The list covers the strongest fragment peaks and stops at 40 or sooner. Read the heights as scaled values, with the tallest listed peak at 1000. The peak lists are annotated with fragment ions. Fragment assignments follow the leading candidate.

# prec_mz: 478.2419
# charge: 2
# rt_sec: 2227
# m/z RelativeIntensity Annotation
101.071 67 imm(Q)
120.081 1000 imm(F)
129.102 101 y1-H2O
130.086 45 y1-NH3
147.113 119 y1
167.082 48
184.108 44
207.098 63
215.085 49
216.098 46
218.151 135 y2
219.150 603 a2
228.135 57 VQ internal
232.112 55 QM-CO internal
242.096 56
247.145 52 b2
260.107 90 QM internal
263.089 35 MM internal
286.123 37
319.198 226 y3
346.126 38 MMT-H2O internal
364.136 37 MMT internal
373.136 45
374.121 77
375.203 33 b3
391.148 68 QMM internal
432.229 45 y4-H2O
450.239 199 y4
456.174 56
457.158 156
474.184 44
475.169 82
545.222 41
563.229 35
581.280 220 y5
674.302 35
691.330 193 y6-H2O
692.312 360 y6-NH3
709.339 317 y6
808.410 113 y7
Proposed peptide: FVQMMTAK [almost certain, 99%]
Modifications: none; Monoisotopic mass: 954.4667 Da; Precursor error: +2.7 ppm; Share of listed intensity explained: 82%; Observed mass: 954.469 Da; Order taken from the database: none

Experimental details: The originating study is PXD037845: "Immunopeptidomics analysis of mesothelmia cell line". The sample analysed here came from Homo sapiens. Sample preparation did not include digestion with a protease. The instrument was Orbitrap Fusion.